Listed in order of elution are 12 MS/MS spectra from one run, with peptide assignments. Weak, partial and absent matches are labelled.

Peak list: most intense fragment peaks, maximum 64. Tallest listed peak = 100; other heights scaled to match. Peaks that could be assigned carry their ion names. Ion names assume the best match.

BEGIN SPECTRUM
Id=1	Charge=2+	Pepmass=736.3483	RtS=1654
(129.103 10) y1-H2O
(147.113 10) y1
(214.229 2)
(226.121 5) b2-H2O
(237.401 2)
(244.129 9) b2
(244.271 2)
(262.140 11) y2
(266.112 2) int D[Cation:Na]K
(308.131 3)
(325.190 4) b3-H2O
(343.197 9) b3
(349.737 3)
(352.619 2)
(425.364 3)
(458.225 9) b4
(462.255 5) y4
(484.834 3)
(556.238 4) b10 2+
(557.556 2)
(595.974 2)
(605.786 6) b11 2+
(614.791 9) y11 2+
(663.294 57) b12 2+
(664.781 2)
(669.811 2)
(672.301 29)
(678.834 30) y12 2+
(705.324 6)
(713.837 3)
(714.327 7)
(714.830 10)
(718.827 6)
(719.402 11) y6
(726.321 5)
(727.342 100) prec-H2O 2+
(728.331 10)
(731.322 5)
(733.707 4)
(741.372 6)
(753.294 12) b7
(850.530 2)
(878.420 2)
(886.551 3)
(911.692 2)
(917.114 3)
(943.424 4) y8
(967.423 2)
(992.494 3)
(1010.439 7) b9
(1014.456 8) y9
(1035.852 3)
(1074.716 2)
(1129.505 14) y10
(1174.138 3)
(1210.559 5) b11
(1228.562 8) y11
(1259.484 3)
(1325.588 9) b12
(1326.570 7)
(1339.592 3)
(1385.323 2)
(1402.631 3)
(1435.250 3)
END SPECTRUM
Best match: DKVDASDKETVDK and a sodium ion in place of a proton (+21.982 Da), position not fixed by the fragments, 90%
Source protein: Probable heat shock protein ssa2 (ssa2, O59855)

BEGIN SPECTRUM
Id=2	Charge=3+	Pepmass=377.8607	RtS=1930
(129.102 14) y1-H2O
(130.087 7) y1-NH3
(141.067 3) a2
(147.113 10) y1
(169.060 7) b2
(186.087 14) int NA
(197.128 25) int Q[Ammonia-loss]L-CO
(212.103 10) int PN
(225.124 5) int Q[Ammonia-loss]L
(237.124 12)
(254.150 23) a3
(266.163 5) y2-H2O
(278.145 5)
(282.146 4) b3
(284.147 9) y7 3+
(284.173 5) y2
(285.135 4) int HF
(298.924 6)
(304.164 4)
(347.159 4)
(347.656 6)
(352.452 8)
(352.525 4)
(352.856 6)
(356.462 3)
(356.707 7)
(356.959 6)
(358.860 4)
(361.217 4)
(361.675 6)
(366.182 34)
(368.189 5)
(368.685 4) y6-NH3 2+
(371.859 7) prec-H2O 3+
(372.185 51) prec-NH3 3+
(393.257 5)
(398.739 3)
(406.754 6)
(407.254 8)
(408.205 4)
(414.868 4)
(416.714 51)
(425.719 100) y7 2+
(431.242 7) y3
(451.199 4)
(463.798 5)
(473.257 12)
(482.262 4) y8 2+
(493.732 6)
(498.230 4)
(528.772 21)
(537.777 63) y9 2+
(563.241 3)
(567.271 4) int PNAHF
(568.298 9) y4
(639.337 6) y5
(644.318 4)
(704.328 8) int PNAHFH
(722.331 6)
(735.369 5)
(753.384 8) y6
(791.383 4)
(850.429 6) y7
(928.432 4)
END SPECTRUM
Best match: GQ[Ammonia-loss]LPNAHFHK, 65%

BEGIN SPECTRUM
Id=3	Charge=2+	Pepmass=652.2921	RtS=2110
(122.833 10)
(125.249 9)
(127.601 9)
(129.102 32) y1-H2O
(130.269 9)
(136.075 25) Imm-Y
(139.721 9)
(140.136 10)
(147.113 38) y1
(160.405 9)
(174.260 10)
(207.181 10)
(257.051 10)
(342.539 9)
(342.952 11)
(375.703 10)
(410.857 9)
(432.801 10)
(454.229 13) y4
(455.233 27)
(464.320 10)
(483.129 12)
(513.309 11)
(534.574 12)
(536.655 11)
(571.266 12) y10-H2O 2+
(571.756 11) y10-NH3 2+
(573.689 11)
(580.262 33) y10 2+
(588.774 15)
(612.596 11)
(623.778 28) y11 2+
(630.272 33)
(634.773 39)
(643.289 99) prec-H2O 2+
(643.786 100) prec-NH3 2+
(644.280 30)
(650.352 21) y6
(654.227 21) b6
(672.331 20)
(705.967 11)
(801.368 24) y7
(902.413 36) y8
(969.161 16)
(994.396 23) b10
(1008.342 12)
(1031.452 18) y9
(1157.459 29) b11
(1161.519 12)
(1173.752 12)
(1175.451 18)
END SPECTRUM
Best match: GSQETEPVSGYK, carrying a sodium ion in place of a proton (+21.982 Da) at an undetermined site, 90%
Source protein: Pre-mRNA-splicing factor cwf11 (cwf11, O94508)

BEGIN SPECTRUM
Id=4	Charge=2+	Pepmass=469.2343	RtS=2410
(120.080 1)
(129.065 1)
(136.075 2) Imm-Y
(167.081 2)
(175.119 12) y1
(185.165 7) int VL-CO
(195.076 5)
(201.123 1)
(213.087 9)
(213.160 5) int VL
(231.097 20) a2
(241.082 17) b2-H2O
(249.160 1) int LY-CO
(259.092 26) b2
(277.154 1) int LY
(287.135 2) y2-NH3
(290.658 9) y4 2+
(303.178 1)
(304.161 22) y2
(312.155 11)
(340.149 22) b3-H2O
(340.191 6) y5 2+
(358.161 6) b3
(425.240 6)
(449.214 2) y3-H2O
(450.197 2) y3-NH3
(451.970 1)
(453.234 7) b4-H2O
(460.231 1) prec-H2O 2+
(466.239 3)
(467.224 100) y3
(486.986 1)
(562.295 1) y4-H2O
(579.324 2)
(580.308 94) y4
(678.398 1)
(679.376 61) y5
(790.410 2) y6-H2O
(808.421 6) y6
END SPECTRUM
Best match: EEVLYQ[Deamidated]R, 99%
Mods: deamidation on Q6; Matched intensity: 90%; Source protein: Pre-mRNA-splicing factor ATP-dependent RNA helicase-like protein cdc28 (cdc28, Q10752)

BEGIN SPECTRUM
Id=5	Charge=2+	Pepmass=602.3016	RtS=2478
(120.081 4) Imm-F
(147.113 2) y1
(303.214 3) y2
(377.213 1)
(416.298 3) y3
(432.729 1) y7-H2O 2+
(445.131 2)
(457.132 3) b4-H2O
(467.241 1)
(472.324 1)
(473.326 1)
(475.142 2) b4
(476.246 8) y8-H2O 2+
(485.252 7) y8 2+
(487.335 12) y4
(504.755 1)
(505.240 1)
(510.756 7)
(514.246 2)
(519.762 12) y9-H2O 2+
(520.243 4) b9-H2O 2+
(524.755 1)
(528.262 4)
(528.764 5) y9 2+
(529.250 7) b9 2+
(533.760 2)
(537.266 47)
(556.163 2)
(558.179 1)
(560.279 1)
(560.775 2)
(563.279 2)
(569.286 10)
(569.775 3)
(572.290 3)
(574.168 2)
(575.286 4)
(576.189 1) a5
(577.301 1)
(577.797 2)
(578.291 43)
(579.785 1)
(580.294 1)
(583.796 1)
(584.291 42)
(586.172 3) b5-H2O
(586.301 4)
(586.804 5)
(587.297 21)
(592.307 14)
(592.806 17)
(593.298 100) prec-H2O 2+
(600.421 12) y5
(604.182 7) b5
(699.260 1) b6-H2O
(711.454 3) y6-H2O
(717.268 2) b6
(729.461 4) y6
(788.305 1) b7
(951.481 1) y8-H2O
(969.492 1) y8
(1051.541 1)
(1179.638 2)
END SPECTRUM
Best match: FSSEELALRK + an aluminium ion in place of three protons (+23.958 Da) (site open), 90%
Source protein: Pre-mRNA-splicing factor ATP-dependent RNA helicase-like protein cdc28 (cdc28, Q10752)

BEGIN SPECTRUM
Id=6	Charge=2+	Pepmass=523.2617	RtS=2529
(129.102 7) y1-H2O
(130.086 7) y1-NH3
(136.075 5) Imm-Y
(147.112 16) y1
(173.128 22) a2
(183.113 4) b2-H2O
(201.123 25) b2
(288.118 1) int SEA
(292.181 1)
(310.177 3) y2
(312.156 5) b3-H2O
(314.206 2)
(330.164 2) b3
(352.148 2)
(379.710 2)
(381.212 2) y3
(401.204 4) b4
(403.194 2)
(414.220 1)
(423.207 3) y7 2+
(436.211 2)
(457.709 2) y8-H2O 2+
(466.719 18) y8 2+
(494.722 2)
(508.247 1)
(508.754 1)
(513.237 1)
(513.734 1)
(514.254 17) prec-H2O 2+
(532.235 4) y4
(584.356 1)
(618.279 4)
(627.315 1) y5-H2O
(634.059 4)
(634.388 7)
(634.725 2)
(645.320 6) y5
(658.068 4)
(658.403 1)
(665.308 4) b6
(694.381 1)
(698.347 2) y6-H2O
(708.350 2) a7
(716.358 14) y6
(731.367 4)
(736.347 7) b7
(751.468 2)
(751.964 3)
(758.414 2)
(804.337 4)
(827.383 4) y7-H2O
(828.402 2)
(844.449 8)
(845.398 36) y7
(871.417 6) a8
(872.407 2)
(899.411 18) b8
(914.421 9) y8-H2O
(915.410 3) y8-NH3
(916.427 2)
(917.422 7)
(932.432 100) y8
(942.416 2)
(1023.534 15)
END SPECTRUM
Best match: ISEAIEAYK, carrying a sodium ion in place of a proton (+21.982 Da) at an undetermined site, 90%
Source protein: Elongator complex protein 1 (elp1, O59704)

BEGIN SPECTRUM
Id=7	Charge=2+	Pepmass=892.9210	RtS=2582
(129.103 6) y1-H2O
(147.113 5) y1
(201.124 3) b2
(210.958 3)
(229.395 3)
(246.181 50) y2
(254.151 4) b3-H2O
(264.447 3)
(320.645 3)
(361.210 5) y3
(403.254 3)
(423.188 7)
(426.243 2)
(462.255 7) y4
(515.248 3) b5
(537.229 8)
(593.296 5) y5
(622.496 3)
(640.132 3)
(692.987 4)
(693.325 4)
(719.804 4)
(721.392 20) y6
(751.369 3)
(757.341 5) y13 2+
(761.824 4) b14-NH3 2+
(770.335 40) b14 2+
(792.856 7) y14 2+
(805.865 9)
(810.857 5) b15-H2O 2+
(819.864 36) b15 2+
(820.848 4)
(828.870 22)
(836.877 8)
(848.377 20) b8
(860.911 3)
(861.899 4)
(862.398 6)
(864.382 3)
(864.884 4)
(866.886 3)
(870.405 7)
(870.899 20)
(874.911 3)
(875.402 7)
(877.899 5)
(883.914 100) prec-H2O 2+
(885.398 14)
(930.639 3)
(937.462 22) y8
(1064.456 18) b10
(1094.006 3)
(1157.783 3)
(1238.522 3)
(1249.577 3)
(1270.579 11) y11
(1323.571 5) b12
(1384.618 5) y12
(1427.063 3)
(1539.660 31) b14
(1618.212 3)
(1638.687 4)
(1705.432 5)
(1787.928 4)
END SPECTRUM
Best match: LSAENPVDTDKMTDVK with a sodium ion in place of a proton (+21.982 Da); the site is not settled, 90%
Source protein: Pre-mRNA-splicing factor ATP-dependent RNA helicase-like protein cdc28 (cdc28, Q10752)

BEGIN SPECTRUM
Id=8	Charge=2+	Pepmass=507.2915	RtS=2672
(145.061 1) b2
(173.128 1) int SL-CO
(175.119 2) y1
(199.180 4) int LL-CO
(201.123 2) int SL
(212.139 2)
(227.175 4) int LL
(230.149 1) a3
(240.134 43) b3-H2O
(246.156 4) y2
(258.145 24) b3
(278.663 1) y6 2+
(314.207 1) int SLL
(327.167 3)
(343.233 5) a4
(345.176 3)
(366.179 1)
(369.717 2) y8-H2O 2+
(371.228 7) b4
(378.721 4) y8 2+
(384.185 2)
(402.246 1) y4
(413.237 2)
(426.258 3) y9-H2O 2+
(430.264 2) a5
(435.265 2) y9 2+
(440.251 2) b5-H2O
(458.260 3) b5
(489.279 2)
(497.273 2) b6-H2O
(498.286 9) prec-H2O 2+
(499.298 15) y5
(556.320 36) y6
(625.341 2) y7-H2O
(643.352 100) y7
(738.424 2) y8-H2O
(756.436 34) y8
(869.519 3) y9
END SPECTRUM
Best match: GSLLSGPGVAR, 99%
Mods: none; Matched intensity: 96%; Source protein: Small nuclear ribonucleoprotein-associated protein B (smb1, Q10163)

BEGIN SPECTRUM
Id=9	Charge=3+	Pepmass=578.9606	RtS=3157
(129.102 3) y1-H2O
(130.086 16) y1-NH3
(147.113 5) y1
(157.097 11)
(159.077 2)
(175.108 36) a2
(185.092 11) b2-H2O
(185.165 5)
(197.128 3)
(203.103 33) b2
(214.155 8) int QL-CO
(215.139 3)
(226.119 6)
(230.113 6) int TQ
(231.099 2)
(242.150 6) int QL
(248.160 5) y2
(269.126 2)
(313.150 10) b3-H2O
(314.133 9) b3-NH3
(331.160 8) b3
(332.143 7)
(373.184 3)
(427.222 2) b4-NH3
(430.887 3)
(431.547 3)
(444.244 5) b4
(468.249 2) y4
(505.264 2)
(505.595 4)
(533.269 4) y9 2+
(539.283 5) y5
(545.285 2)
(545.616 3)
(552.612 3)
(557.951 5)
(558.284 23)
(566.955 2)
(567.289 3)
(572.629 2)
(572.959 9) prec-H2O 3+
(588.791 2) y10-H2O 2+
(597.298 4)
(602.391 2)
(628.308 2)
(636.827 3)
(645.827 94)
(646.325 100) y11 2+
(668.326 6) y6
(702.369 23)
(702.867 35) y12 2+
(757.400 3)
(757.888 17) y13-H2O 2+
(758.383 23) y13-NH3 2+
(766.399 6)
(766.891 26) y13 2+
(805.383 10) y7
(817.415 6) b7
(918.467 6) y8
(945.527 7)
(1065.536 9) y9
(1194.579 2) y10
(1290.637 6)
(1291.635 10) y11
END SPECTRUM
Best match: TTQLPQ[Deamidated]FLHEAGYTK, 95%
Mods: deamidation on Q6; Matched intensity: 64%; Source protein: Pre-mRNA-splicing factor ATP-dependent RNA helicase-like protein cdc28 (cdc28, Q10752)

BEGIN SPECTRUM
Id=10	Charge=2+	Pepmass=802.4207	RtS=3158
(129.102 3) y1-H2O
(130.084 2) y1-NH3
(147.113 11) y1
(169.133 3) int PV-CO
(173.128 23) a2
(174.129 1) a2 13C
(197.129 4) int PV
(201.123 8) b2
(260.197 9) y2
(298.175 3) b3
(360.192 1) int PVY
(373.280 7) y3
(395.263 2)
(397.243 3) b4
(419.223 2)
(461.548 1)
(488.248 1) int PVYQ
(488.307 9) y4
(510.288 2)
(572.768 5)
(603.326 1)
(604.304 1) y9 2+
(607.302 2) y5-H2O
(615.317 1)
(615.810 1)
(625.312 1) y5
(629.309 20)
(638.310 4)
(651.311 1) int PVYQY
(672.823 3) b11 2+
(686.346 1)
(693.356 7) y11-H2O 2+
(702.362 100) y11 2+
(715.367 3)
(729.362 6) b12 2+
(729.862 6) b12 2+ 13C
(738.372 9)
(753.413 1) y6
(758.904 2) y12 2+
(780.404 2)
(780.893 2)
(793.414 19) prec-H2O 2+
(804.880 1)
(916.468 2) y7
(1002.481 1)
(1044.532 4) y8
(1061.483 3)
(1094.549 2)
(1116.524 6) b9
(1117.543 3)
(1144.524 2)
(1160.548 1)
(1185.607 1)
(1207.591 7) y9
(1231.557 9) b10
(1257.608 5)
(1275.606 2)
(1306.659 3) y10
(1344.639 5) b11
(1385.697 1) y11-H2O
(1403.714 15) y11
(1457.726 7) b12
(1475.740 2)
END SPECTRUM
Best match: SLPVYQYKDDLLK, carrying a sodium ion in place of a proton (+21.982 Da) at an undetermined site, 90%
Source protein: Pre-mRNA-splicing factor ATP-dependent RNA helicase-like protein cdc28 (cdc28, Q10752)

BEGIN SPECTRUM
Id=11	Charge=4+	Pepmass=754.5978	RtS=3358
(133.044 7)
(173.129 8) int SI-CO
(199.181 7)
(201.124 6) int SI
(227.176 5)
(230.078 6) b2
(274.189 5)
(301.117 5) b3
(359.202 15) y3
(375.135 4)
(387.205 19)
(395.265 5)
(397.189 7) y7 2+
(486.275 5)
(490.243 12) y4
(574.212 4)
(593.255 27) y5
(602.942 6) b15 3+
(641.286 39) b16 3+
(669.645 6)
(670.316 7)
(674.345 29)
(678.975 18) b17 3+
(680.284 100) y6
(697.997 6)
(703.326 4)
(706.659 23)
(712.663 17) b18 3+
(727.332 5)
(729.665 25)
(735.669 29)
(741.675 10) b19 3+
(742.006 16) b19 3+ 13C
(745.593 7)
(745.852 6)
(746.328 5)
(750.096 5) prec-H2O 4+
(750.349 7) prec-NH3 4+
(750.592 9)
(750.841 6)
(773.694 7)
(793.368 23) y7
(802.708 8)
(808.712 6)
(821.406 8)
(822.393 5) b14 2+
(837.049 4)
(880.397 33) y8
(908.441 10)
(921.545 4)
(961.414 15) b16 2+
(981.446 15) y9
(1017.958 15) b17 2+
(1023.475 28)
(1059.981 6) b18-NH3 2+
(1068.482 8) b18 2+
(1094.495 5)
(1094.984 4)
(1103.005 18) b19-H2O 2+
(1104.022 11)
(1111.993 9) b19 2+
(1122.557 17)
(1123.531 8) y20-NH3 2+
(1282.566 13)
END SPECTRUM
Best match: DNAWHEMARPQIHGYDLTSISCMPSR, 90%
Mods: none; Matched intensity: 56%; Source protein: Elongator complex protein 2 (elp2, O94533)

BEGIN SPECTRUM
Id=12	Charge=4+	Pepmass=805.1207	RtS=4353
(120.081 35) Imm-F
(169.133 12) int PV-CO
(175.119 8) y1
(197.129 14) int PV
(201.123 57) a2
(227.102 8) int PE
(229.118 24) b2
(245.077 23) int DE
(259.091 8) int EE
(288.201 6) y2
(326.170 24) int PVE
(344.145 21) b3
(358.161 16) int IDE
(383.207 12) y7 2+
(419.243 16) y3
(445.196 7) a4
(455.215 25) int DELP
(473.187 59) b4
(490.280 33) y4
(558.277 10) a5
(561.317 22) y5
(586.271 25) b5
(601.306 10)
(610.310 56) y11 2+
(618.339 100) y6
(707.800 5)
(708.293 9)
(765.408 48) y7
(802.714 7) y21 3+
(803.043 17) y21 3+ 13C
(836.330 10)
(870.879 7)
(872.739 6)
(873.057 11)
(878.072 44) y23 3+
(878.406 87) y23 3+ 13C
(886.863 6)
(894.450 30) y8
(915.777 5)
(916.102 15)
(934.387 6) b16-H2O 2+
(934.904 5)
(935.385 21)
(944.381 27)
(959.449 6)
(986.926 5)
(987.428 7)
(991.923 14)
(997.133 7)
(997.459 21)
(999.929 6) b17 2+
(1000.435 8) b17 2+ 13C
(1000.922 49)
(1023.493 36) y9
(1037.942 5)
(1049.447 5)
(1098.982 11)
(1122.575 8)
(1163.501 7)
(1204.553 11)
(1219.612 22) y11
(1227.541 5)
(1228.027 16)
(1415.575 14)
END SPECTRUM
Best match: DIDELPEPSNMKDYSEIPVEEFGAAMLR plus a sodium ion in place of a proton (+21.982 Da), site not determined, 90%
Source protein: Pre-mRNA-splicing factor cwf28 (cwf28, O43031)

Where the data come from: organism=Schizosaccharomyces pombe. The sample: strain: h- cwf28-TAP::KanMX4; genotype: Cwf28 C-terminally TAP-tagged; material: tandem affinity purification eluate from cells; treatment: bait: Cwf28-TAP; medium: YE + 5S, 32 °C; extract: tandem affinity purification, tryptic digest. The digestion used trypsin. Peptides were fragmented with HCD and the spectra were recorded on LTQ Orbitrap Elite.